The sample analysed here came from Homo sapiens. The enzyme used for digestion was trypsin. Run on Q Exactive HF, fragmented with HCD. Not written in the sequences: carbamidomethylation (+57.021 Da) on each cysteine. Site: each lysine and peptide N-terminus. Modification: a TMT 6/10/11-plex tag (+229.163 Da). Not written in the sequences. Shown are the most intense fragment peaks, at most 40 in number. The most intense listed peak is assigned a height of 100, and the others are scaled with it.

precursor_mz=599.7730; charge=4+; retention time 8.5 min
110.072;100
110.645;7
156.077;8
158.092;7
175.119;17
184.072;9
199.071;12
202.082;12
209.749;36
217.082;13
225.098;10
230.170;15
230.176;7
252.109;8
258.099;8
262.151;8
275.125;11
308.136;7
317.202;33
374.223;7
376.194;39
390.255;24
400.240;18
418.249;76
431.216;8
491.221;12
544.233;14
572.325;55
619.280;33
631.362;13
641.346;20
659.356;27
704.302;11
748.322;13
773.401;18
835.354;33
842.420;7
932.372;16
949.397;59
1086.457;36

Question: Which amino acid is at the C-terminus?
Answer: Arginine (R).

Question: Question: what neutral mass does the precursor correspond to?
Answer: Computed: 2395.063 Da. Method: (m/z − 1.00728) × 4.

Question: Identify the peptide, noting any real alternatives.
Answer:
- STPGSNSEPSHHNSEGADNSR (0.99)

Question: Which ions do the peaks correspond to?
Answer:
mz,ion
110.072,immonium H
158.092,y1-NH3
175.119,y1
184.072,internal SN-H2O
199.071,internal SE-H2O
202.082,internal SN
217.082,internal SE
225.098,internal SH
230.170,cleaved tag
252.109,internal HN
262.151,y2
275.125,internal HH
317.202,b1
376.194,y3
390.255,a2
400.240,b2-H2O
418.249,b2
491.221,y4
572.325,b4
619.280,y6
631.362,a5
641.346,b5-H2O
659.356,b5
704.302,y13++
748.322,y7
773.401,b6
835.354,y8
842.420,b7-H2O
932.372,y9-NH3
949.397,y9
1086.457,y10

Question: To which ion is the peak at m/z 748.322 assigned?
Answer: Ion: y7. m/z: 748.322. Corresponds to the last 7 residues (EGADNSR), charge 1+.

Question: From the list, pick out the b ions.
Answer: b1, b2, b4, b5 and b6.